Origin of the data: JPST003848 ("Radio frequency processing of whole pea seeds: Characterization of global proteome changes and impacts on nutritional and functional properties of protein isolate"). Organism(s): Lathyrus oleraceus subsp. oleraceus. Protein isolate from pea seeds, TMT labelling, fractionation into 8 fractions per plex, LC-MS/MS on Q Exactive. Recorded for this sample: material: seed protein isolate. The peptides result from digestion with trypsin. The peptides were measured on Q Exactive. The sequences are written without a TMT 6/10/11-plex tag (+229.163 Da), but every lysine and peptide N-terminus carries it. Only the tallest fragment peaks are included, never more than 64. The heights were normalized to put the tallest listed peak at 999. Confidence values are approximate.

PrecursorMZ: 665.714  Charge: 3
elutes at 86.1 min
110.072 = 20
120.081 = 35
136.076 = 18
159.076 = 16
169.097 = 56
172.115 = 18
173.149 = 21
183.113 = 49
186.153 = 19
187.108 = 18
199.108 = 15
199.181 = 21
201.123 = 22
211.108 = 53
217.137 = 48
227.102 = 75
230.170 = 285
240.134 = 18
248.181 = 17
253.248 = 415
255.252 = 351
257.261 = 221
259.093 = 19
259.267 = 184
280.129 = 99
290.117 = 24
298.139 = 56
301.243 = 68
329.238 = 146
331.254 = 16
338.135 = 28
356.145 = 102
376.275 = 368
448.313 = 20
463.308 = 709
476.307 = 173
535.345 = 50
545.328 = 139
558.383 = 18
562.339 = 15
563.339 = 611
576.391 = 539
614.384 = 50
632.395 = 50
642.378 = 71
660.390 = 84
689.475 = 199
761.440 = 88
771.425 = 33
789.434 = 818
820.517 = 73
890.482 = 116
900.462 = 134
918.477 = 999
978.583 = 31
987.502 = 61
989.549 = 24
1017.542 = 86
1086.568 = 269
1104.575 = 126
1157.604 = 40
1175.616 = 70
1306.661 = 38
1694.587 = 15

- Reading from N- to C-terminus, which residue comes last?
  K, lysine.

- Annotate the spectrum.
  {"b6": 918.48, "b5": 789.43, "y2": 463.31, "b3": 563.34, "y3": 576.39, "y1": 376.28, "cleaved tag": 230.17, "b8-H2O": 1086.57, "y4": 689.48, "b2": 476.31, "b1": 329.24, "b3-H2O": 545.33, "b6-H2O": 900.46, "b8": 1104.58, "a6": 890.48, "int. PEE": 356.15, "a5": 761.44, "b7": 1017.54, "b4": 660.39, "int. PE": 227.10, "y5": 820.52, "b4-H2O": 642.38, "b9": 1175.62, "a1": 301.24, "int. VS-H2O": 169.10, "a3": 535.35, "a4": 632.40, "int. LS-H2O": 183.11, "b9-H2O": 1157.60, "b10": 1306.66, "imm. F": 120.08, "b5-H2O": 771.43, "y7": 978.58, "int. PEE-H2O": 338.14, "int. SAM": 290.12, "a7": 989.55, "int. LS": 201.12, "a2": 448.31, "int. EE": 259.09, "y3-H2O": 558.38, "int. VS": 187.11, "int. SA": 159.08, "int. PE-CO": 199.11}

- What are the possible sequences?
  1) VFSPEEVSAMILSK (prob. 99%)

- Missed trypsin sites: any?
  Zero missed sites.

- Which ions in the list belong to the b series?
  b1, b2, b3, b4, b5, b6, b7, b8, b9 and b10.

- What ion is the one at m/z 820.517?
  That's y5 at m/z 820.517, in other words the last 5 residues (MILSK), charge 1+.